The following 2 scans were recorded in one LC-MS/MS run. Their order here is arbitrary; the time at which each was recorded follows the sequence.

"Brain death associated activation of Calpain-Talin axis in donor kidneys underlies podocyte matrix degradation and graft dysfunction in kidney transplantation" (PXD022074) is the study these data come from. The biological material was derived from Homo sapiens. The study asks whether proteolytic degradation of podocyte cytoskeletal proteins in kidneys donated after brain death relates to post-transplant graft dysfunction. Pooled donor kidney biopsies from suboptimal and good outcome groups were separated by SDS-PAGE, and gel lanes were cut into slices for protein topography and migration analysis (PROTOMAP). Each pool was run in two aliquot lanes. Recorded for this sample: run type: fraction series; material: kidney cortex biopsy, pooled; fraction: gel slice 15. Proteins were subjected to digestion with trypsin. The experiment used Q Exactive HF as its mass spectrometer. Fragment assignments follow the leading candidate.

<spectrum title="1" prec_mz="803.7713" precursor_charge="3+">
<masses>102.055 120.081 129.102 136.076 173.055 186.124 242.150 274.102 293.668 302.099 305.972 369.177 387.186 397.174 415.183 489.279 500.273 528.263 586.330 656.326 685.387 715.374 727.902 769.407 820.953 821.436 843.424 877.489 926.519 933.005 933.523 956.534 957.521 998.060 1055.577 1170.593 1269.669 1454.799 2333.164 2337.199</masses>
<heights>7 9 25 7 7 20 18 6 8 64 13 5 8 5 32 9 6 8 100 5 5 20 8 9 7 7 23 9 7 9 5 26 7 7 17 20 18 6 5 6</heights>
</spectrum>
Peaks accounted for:
586.33	y6
302.10	b3
415.18	b4
956.53	y9
843.42	y8
715.37	y7
1170.59	y11
186.12	internal GK
242.15	internal LQ
1269.67	y12
1055.58	y10
769.41	b7
933.01	y18-NH3 2+
489.28	y5
877.49	y17 2+
387.19	a4
528.26	b5
293.67	y6 2+
727.90	y14 2+
102.06	E immonium
998.06	y19 2+
820.95	y16 2+
173.06	b2
1454.80	y14
500.27	a5
274.10	a3
397.17	b4-H2O
656.33	b6
Match: N(deam)GEILQISVGKVDVIQEPGLSGR
P(correct): 98%
tR = 64.2 min

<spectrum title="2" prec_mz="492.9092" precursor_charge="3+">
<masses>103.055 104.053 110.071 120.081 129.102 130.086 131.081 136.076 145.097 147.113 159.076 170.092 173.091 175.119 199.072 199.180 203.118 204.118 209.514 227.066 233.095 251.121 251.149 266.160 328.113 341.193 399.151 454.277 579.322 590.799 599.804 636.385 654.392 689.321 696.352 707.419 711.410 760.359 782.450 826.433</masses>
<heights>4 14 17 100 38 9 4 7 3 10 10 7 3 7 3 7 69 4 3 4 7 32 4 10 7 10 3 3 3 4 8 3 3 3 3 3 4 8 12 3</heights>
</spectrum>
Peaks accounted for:
120.08	F immonium
129.10	y1-H2O
251.12	a2
110.07	H immonium
104.05	M immonium
782.45	y6
341.19	y2
147.11	y1
130.09	y1-NH3
599.80	y10 2+
590.80	y10-H2O 2+
711.41	y5
173.09	internal TA
454.28	y3
145.10	internal TA-CO
Match: FMEDTAAEKLH(cam)K
P(correct): 85%
tR = 28.8 min